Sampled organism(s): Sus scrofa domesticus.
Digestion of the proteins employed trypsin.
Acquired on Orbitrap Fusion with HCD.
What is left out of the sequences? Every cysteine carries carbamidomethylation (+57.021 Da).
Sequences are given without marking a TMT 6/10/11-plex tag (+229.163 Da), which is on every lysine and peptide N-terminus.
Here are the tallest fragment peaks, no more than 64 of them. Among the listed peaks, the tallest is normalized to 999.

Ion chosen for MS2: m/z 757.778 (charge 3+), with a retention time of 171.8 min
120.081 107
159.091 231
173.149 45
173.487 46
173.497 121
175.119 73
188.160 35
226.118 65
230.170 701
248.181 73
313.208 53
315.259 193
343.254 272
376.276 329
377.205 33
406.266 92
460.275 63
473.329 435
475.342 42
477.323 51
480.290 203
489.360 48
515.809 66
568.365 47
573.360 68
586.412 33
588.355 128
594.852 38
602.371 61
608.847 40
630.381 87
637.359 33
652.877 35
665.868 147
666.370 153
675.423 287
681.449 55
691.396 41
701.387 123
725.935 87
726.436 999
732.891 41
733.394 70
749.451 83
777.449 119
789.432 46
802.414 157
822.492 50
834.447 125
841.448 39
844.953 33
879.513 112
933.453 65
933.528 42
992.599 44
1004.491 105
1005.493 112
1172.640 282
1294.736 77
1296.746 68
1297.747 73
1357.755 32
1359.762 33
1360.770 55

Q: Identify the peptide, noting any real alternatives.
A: AKWDAWNALGNLPK 99%

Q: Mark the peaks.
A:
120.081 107 ?
159.091 231 imm W
173.149 45 ?
173.487 46 ?
173.497 121 ?
175.119 73 ?
188.160 35 ?
226.118 65 ?
230.170 701 cleaved tag
248.181 73 ?
313.208 53 ?
315.259 193 ?
343.254 272 ?
376.276 329 y1
377.205 33 ?
406.266 92 ?
460.275 63 ?
473.329 435 y2
475.342 42 ?
477.323 51 ?
480.290 203 b4²⁺
489.360 48 ?
515.809 66 b5²⁺
568.365 47 ?
573.360 68 ?
586.412 33 y3
588.355 128 ?
594.852 38 ?
602.371 61 ?
608.847 40 b6²⁺
630.381 87 ?
637.359 33 ?
652.877 35 ?
665.868 147 b7²⁺
666.370 153 b7²⁺+i
675.423 287 ?
681.449 55 ?
691.396 41 ?
701.387 123 b8²⁺
725.935 87 ?
726.436 999 ?
732.891 41 ?
733.394 70 ?
749.451 83 ?
777.449 119 ?
789.432 46 ?
802.414 157 ?
822.492 50 ?
834.447 125 ?
841.448 39 ?
844.953 33 ?
879.513 112 ?
933.453 65 ?
933.528 42 ?
992.599 44 ?
1004.491 105 ?
1005.493 112 ?
1172.640 282 ?
1294.736 77 ?
1296.746 68 ?
1297.747 73 ?
1357.755 32 ?
1359.762 33 ?
1360.770 55 ?
Likely also present: M(ox)FLGFPTTK [z=2] - y2 477.323; b3 637.359; y4 675.423; y5 822.492; b5 841.448; y6 879.513; y7 992.599